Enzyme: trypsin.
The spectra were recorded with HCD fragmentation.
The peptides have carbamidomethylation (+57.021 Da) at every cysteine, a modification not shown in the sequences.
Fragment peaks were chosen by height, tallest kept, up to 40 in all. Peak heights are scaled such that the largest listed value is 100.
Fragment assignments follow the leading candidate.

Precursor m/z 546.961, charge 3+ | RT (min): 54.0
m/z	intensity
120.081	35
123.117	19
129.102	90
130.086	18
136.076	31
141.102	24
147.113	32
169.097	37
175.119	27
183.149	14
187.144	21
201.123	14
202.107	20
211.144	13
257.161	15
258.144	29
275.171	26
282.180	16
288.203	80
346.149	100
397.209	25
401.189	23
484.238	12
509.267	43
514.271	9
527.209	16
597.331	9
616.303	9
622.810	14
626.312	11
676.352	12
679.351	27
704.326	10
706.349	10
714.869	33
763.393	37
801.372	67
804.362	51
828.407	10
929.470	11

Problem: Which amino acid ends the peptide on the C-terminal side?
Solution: It is lysine (K).

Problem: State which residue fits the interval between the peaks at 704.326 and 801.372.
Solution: Difference 97.046, in line with proline (P) (residue mass 97.053).

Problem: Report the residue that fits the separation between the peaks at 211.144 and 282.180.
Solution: Here the gap is 71.036, a match for alanine (A) with its residue mass of 71.037.

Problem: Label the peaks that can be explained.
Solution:
- y1 +K, 147.113
- y2 +Q, 275.171
- y6, 704.326
- y7 +P, 801.372
- y7++, 401.189
- y8 +K, 929.470
- y11++ +DSL, 622.810
- y12++ +L, 679.351
- y13++ +A, 714.869
- y14++ +P, 763.393
- y14+++, 509.267
- b2 +IP, 211.144
- b3 +A, 282.180
- y1-H2O, 129.102
- y1-NH3, 130.086
- y2-H2O, 257.161
- y2-NH3, 258.144
- y13-NH3++, 706.349
- a2, 183.149
- int. PALD, 397.209
- int. PALDS, 484.238
- int. PANED, 527.209

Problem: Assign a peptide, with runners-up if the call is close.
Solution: {"IPALDSLKPANEDQK": "firm"}